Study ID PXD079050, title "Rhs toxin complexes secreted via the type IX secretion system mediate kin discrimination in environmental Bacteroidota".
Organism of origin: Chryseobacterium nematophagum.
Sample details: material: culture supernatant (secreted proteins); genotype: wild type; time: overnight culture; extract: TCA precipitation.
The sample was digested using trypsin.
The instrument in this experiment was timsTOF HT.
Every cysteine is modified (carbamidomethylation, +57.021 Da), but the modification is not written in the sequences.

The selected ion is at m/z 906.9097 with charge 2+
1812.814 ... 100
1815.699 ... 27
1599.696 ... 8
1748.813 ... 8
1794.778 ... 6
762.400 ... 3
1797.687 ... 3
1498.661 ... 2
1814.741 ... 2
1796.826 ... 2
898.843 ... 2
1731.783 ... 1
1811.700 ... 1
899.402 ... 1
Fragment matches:
762.400  y6
1498.661  y12
1599.696  y13 +T
1812.814  precursor
Peptide matches: {"NVTSNCM[+15.9949]DITEKQEK": 0.60}
Measured neutral mass: 1811.805 Da